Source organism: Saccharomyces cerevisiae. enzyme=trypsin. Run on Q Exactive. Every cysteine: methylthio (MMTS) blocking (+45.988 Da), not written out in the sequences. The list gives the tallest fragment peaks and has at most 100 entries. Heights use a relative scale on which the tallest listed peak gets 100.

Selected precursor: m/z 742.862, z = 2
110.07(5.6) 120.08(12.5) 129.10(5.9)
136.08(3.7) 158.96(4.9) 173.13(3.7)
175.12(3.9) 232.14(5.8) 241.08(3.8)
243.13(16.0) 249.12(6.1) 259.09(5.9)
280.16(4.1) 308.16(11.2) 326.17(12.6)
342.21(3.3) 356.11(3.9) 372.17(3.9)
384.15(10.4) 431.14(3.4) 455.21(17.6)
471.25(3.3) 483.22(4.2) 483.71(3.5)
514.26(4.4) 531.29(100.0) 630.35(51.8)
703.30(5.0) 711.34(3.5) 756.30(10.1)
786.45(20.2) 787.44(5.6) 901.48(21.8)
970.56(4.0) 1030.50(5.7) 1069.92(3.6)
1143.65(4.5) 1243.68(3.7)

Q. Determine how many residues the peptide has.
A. Residue count: 14.

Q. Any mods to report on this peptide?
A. Yes, it carries cyclisation to pyroglutamate on the N-terminus.

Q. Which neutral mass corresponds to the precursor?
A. 1483.709 Da [(m/z − 1.00728) × 2].

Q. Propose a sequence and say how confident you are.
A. [-17.0265]-QTLEEDGVVPSTAR [almost certain]

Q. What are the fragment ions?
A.
y1 175.12
y5 531.29
y6 630.35
y8 786.45
y9 901.48
y10 1030.50
b3 326.17
b4 455.21
b7 756.30
y5-17 514.26
b3-18 308.16
int. EE-18 241.08
int. LE 243.13
int. EE 259.09
int. LEE 372.17
int. EEDG 431.14